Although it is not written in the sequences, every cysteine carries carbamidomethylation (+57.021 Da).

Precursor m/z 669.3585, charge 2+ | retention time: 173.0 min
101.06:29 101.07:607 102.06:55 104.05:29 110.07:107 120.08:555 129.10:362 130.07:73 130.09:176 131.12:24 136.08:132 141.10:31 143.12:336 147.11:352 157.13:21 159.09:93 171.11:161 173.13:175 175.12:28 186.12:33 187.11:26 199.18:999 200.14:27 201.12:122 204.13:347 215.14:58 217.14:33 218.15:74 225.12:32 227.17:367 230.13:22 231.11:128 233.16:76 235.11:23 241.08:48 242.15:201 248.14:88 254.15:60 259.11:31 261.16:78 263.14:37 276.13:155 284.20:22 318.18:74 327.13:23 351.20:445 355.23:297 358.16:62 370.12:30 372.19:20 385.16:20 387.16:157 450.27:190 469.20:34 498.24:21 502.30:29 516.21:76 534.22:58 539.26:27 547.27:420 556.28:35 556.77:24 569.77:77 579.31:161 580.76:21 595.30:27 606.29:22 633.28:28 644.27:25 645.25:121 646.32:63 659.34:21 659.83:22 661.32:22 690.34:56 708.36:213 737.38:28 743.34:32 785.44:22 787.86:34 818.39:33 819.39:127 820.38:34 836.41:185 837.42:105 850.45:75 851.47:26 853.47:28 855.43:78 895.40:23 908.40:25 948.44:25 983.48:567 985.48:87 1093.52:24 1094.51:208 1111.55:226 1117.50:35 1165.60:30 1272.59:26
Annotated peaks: 101.07 imm Q | 102.06 imm E | 120.08 imm F | 129.10 y1-H2O | 130.09 y1-NH3 | 147.11 y1 | 186.12 y2-H2O | 187.11 y2-NH3 | 199.18 a2 | 204.13 y2 | 227.17 b2 | 242.15 int(LQ) | 248.14 int(QF-CO) | 276.13 int(QF) | 351.20 y3 | 355.23 b3 | 358.16 int(EEV) | 450.27 y4 | 502.30 b4 | 534.22 int(FQEE) | 547.27 y9-H2O 2+ | 556.28 y9 2+ | 579.31 y5 | 690.34 y6-H2O | 708.36 y6 | 819.39 y7-NH3 | 836.41 y7 | 983.48 y8 | 1094.51 y9-NH3 | 1111.55 y9
Sequences that fit:
1) LLQFQEEVFGK - 99%
PTMs: none; Explained intensity: 66%; Taxon: Homo sapiens; Precursor neutral mass: 1336.702 Da; Residues whose order the peaks leave open: none

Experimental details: This sample is of Homo sapiens origin. Sample conditions: material: peripheral blood mononuclear cell nuclear extract; treatment: none (nuclear proteome); extract: nuclear extract, FASP digest; method: label-free, SAX fractionation; fraction: SAX pH 6. Ions fragmented via HCD.